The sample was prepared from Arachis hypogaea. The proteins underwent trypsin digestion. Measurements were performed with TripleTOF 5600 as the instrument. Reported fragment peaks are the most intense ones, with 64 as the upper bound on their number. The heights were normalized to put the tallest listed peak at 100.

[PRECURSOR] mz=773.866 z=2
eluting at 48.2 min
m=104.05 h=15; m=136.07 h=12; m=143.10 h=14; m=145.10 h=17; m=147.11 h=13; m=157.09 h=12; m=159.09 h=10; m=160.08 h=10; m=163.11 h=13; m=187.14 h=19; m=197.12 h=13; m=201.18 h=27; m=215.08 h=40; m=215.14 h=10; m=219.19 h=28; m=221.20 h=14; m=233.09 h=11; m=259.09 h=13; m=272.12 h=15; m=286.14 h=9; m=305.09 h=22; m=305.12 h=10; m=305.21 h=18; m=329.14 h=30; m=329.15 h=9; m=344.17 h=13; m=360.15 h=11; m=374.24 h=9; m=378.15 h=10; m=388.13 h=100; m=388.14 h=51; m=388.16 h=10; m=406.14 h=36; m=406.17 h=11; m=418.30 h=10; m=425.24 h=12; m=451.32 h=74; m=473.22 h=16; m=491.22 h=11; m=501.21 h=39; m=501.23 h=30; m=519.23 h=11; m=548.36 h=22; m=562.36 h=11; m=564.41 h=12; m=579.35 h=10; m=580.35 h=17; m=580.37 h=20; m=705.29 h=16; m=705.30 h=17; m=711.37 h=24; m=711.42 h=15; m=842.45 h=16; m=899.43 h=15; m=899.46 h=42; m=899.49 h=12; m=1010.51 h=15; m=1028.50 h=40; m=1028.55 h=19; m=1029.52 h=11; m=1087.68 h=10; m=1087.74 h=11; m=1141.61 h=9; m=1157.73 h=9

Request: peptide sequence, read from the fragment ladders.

Since the precursor at m/z 773.866 has charge 2+, its neutral mass is 1545.717 Da.

With water plus a proton (19.018) as the starting point, the y ladder from the C-terminus reads:
y1 451.32: +432.30 = K(+304.21)
y2 580.37: +129.05 = E
y4 842.45: +262.08 = maybe D + F, or D + M(+15.99), or M + M; order not shown
y5 899.46: +57.01 = G
y6 1028.50: +129.04 = E
Spacing between the final y ion and MH+: 518.22 = an open gap

Stepping through the b ions from the N-terminus, beginning from a proton (1.007):
b ion 406.14: +405.13 = an open gap
b ion 519.23: +113.09 = L/I
b ion 705.29: +186.06 = maybe W, or A + D, or E + G; order not shown

So far the sequence reads (405.13 Da)LEG(262.08 Da)EK[+304.2054], with masses in place of the unread parts. I and L are not distinguished.

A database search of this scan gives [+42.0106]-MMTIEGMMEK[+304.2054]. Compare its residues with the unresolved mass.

- [+42.0106]-MMT: calculated 405.139, observed 405.13
- MM: calculated 262.081, observed 262.08
Peptide mass: 1545.722 Da (calculated).

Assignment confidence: very strong, 99%
Peak identities: 388.13 b3-H2O | 451.32 y1 | 899.46 y5 | 1028.50 y6 | 501.21 b4-H2O | 406.14 b3 | 580.37 y2 | 305.21 intact tag | 705.29 b6 | 842.45 y4 | 104.05 immonium M | 1010.51 y6-H2O | 519.23 b4 | 562.36 y2-H2O | 378.15 a3 | 1141.61 y7